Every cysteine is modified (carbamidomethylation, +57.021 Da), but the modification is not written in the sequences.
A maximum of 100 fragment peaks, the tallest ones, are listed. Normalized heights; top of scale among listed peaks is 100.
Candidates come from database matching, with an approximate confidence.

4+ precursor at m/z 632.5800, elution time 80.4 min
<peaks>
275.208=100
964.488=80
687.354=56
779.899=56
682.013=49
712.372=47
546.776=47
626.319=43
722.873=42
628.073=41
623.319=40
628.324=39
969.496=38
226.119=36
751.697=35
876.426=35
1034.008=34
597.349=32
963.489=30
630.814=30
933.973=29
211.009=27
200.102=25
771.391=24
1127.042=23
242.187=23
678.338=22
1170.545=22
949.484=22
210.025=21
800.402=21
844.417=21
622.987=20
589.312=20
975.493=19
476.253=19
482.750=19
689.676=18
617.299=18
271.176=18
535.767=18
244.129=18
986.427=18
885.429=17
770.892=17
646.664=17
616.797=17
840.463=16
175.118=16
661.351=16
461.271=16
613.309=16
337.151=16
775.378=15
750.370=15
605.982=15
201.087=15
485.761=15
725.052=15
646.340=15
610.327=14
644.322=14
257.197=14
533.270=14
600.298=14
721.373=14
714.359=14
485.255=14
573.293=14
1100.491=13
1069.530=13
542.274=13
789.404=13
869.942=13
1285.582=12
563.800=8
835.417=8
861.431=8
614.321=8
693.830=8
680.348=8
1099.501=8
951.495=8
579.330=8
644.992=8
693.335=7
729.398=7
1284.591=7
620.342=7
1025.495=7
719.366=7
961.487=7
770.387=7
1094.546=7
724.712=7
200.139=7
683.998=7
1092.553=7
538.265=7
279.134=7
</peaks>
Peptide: [-17.0265]-QMLKLDKENALDRAEQAEADKK [45%]; [-17.0265]-QMLKLDKENAIDRAEQAEADKK [45%]
Precursor neutral mass: 2526.291 Da
Labelled peaks for the first candidate: 275.208 [y2]; 687.354 [y12²⁺]; 779.899 [y14²⁺]; 682.013 [y18³⁺]; 712.372 [b6]; 722.873 [y13²⁺]; 628.073 [prec-H2O⁴⁺]; 623.319 [b16³⁺+i]; 628.324 [prec-NH3⁴⁺]; 969.496 [b8]; 751.697 [b20³⁺]; 1034.008 [b18²⁺]; 597.349 [b5]; 630.814 [y11²⁺]; 933.973 [b16²⁺]; 200.102 [int QA]; 771.391 [y7-H2O]; 1127.042 [b20²⁺]; 242.187 [int LK]; 844.417 [y15²⁺]; 622.987 [b16³⁺]; 476.253 [b8-H2O²⁺]; 689.676 [b18³⁺]; 244.129 [int DK]; 770.892 [y14-H2O²⁺]; 646.664 [b17³⁺]; 840.463 [b7]; 661.351 [y6]; 461.271 [y4]; 605.982 [y16³⁺]; 201.087 [int AE]; 485.761 [b8²⁺+i]; 725.052 [y19³⁺+i]; 644.322 [y17³⁺]; 257.197 [y2-H2O]; 533.270 [b9-H2O²⁺]; 714.359 [y13-NH3²⁺]; 485.255 [b8²⁺]; 573.293 [y10²⁺]; 1069.530 [b19²⁺]; 542.274 [b9²⁺]; 789.404 [y7]; 869.942 [b15²⁺]; 835.417 [y15-H2O²⁺]; 861.431 [b15-NH3²⁺]; 951.495 [b8-H2O]; 579.330 [b5-H2O]; 1025.495 [b18-NH3²⁺]; 724.712 [y19³⁺]

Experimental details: Taxon: Homo sapiens. Sample conditions: material: saphenous vein tissue; clinical group: varicose vein; extract: 4 M guanidine hydrochloride extract. Fragmented by HCD.